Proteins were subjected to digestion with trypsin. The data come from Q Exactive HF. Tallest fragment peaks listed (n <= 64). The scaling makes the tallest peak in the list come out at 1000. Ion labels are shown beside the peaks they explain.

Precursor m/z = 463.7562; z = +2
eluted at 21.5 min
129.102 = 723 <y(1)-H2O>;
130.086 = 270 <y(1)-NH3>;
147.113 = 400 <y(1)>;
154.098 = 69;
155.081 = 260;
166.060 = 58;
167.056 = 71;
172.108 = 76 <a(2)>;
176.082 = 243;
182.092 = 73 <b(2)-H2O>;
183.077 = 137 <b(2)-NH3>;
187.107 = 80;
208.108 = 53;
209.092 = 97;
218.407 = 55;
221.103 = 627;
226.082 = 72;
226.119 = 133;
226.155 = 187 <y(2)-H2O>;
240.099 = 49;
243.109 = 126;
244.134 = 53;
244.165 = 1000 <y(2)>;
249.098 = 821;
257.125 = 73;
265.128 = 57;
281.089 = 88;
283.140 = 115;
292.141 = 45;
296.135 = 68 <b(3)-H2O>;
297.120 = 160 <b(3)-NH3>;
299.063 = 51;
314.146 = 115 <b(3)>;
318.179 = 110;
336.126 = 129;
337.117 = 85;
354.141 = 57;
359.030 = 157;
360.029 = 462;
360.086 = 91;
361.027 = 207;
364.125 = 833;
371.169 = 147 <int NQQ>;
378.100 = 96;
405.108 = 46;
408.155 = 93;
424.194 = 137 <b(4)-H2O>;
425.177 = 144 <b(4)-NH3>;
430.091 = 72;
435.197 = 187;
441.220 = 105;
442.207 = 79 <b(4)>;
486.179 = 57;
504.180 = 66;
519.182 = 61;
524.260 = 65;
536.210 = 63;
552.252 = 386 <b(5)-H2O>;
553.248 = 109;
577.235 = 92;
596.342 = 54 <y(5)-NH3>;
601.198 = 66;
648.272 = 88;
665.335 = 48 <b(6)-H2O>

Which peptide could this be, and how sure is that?
1. QANQQIPK (secure)

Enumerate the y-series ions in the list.
y1 and y2.

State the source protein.
Hydrophobic surface binding protein A (NFIA_004090, A1DK14, Neosartorya fischeri), residues 140 to 147.

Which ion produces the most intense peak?
At m/z 244.165: y(2), corresponding to the last 2 residues (PK), charge 1+.

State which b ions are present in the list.
b3 and b4.